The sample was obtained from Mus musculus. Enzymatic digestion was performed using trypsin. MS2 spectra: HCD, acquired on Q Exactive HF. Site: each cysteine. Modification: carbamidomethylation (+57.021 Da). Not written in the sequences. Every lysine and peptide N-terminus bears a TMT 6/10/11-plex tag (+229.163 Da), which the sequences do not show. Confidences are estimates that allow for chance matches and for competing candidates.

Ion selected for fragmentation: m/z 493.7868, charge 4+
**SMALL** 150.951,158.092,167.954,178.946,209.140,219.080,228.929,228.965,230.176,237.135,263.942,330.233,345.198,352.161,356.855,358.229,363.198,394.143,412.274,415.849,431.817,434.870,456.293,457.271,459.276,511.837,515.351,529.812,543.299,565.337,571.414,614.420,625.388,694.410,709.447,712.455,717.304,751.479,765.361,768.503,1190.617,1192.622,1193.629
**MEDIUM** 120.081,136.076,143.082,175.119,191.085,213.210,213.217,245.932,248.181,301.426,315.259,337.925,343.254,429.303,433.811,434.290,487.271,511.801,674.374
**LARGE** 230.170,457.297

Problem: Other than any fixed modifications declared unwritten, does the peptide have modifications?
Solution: No modification to report.

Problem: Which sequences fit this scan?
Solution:
1) INPASMFDVHVKR - 99%

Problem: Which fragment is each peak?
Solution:
m/z 120.081: immonium F
m/z 158.092: y1-NH3
m/z 175.119: y1
m/z 191.085: internal-SM-CO
m/z 209.140: internal-VH-CO
m/z 219.080: internal-SM
m/z 230.170: cleaved tag
m/z 237.135: internal-VH
m/z 315.259: a1
m/z 343.254: b1
m/z 352.161: internal-DVH
m/z 394.143: internal-MFD
m/z 429.303: a2
m/z 434.290: y5++
m/z 457.297: b2
m/z 515.351: y2-NH3
m/z 565.337: y7++
m/z 614.420: y3-NH3
m/z 625.388: b4
m/z 674.374: y9++
m/z 694.410: b5-H2O
m/z 751.479: y4-NH3
m/z 768.503: y4

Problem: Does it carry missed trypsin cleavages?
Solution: The missed-cleavage count is 1, with no cut after K12.

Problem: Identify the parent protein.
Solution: Glycogen phosphorylase, brain form (Pygb, Q8CI94), residues 558 to 570.

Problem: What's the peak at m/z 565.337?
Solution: m/z 565.337 is due to y7++, that is, the last 7 residues (FDVHVKR), charge 2+.

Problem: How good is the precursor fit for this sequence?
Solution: Computed m/z 493.7855, giving +2.6 ppm error.